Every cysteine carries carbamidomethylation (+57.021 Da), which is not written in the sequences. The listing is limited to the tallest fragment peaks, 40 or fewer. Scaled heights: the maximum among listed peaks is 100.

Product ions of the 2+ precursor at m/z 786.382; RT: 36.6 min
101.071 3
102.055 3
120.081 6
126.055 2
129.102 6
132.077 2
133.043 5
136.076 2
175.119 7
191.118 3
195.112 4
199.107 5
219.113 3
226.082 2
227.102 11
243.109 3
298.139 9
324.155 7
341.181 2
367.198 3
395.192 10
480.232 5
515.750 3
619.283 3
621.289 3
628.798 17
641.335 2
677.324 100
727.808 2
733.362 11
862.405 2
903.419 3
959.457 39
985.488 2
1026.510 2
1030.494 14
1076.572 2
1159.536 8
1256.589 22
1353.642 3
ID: FAPPEAPEPW[Dioxidation]SGVR
How sure: very likely, 85%
PTMs: dioxidation on W10
Theoretical neutral mass: 1570.7416 Da
Bonds covered: 8 of 13
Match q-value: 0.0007
Neutral mass: 1570.749 Da
Stretches of unproven order: F1-A2, P9-V13
Fragment matches:
101.071 3 ?
102.055 3 imm(E)
120.081 6 imm(F)
126.055 2 ?
129.102 6 ?
132.077 2 ?
133.043 5 ?
136.076 2 ?
175.119 7 y1
191.118 3 a2
195.112 4 internal PP
199.107 5 internal PE-CO
219.113 3 b2
226.082 2 ?
227.102 11 internal PE
243.109 3 ?
298.139 9 internal PEA
324.155 7 internal PPE
341.181 2 ?
367.198 3 ?
395.192 10 internal APPE
480.232 5 y8^2+
515.750 3 y9^2+
619.283 3 y5-NH3
621.289 3 internal PPEAPE
628.798 17 y11^2+
641.335 2 ?
677.324 100 y12^2+
727.808 2 ?
733.362 11 y6
862.405 2 y7
903.419 3 ?
959.457 39 y8
985.488 2 ?
1026.510 2 ?
1030.494 14 y9
1076.572 2 ?
1159.536 8 y10
1256.589 22 y11
1353.642 3 y12

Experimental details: Sample species: Mus musculus. Proteins from plasma digested with trypsin, peptides fractionated offline (Dionex Ultimate 3000), separated by Easy-nLC 1200 and measured on Orbitrap Exploris 480 or Q Exactive HF; DDA library runs, DIA for samples. Peptides were produced with trypsin as the protease. Fragmentation method: HCD.